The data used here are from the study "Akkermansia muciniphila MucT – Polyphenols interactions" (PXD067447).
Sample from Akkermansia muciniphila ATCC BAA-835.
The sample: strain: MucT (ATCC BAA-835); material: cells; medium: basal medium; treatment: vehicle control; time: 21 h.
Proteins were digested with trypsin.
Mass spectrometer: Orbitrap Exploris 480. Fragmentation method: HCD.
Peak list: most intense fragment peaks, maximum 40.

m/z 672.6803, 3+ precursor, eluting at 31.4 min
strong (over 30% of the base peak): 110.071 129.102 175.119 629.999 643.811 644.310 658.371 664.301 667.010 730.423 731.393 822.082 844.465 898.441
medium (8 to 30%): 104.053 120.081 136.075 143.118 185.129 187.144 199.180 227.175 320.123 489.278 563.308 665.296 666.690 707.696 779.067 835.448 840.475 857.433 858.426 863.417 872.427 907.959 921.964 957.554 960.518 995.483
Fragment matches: 175.12 (y1), 489.28 (y5), 643.81 (b10^2), 644.31 (b10^2+i), 666.69 (parent-H2O^3), 667.01 (parent-NH3^3), 730.42 (y8), 835.45 (y15-NH3^2), 863.42 (b16-NH3^2)
Peptide call: EAETWRERLDAAVAGSVR - toss-up, 60%; alternatively something else - toss-up, 40%